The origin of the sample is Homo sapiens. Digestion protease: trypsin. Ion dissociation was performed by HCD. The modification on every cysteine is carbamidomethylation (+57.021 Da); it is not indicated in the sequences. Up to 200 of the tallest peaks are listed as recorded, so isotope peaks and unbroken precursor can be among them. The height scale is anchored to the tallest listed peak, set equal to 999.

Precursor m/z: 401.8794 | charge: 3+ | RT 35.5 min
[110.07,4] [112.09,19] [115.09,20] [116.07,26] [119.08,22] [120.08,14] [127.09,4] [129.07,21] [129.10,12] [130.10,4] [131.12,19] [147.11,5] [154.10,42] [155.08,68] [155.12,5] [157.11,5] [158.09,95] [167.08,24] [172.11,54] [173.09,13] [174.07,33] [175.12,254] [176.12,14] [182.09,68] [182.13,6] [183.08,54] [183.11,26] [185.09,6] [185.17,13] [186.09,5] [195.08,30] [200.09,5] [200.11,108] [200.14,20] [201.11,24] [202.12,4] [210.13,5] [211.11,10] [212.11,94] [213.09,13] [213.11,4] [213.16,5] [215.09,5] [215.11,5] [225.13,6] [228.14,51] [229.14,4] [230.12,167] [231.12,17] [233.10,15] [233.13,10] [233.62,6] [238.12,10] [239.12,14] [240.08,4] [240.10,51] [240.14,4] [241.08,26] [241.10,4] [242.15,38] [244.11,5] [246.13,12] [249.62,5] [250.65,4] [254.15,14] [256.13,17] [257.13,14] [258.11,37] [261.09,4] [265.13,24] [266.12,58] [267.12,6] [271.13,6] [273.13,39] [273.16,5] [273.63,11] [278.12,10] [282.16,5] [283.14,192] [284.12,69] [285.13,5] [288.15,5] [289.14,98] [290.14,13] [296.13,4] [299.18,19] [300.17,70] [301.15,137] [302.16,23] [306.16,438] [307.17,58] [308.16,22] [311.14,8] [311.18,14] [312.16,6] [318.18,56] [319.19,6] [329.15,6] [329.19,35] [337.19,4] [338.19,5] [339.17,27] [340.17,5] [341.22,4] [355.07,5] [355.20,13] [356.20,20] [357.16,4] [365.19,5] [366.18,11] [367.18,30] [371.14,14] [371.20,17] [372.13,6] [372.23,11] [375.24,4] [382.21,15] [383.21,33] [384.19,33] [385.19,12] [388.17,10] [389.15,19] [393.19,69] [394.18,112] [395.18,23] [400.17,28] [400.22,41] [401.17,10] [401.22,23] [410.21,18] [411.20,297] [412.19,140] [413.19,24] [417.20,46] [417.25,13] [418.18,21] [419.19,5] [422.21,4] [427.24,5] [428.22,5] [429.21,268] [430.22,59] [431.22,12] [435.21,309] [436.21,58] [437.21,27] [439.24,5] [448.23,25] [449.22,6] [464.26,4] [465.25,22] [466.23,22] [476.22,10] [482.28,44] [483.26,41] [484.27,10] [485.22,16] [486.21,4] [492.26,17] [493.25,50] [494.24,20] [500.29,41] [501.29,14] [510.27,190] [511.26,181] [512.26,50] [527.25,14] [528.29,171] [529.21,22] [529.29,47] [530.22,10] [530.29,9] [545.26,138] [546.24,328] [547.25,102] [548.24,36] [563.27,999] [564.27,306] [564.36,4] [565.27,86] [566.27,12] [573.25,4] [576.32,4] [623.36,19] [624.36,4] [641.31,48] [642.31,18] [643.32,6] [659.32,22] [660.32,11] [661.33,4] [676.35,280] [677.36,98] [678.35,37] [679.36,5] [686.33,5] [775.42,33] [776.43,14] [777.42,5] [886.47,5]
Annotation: 112.09 Imm-R-NH3; 155.08 internal-AT-H2O; 157.11 y1-H2O; 158.09 y1-NH3; 172.11 a2; 173.09 internal-AT; 175.12 y1; 176.12 y1 13C; 182.09 b2-H2O; 183.08 b2-NH3; 185.17 internal-VL-CO; 200.11 b2; 200.14 internal-QV-CO; 201.11 b2 13C; 202.12 internal-TQ-CO; 212.11 internal-TQ-H2O; 213.11 internal-TQ-H2O 13C; 213.16 internal-VL; 228.14 internal-QV; 229.14 internal-QV 13C; 230.12 internal-TQ; 231.12 internal-TQ 13C; 233.10 internal-EM-CO; 240.10 internal-QE-H2O; 241.10 internal-QE-H2O 13C; 242.15 internal-LQ; 258.11 internal-QE; 261.09 internal-EM; 273.13 y4-H2O(2+); 273.16 a3; 273.63 y4-H2O(2+) 13C; 283.14 b3-H2O; 284.12 b3-NH3; 285.13 b3-NH3 13C; 288.15 y2-H2O; 289.14 y2-NH3; 290.14 y2-NH3 13C; 301.15 b3; 302.16 b3 13C; 306.16 y2; 307.17 y2 13C; 311.18 internal-TQV-H2O; 329.19 internal-TQV; 341.22 internal-QVL; 371.14 internal-QEM-H2O; 371.20 internal-LQE; 389.15 internal-QEM; 400.22 internal-ATQV; 401.22 a4; 411.20 b4-H2O; 412.19 b4-NH3; 413.19 b4-NH3 13C; 417.20 y3-H2O; 418.18 y3-NH3; 419.19 y3-NH3 13C; 429.21 b4; 430.22 b4 13C; 431.22 b4 13C2; 435.21 y3; 436.21 y3 13C; 500.29 a5; 501.29 a5 13C; 510.27 b5-H2O; 511.26 b5-NH3; 512.26 b5-NH3 13C; 528.29 b5; 529.29 b5 13C; 545.26 y4-H2O; 546.24 y4-NH3; 547.25 y4-NH3 13C; 548.24 y4-NH3 13C2; 563.27 y4; 564.27 y4 13C; 565.27 y4 13C2; 566.27 y4 13C3; 623.36 b6-H2O; 659.32 y5-NH3; 660.32 y5-NH3 13C; 661.33 y5-NH3 13C2; 676.35 y5; 677.36 y5 13C; 678.35 y5 13C2; 679.36 y5 13C3; 775.42 y6; 776.43 y6 13C
Candidates, best first: {"QATQVLQEMR": 0.99}
Precursor mass error: +7.1 ppm
Intensity explained: 79%
Bond coverage: 8 of 9
Protein: Pleckstrin homology domain-containing family O member 2 (PLEKHO2, Q8TD55)
Residues: 453-462
Taxon: Homo sapiens
Neutral mass: 1202.616 Da
Residues whose order the peaks leave open: Q1-A2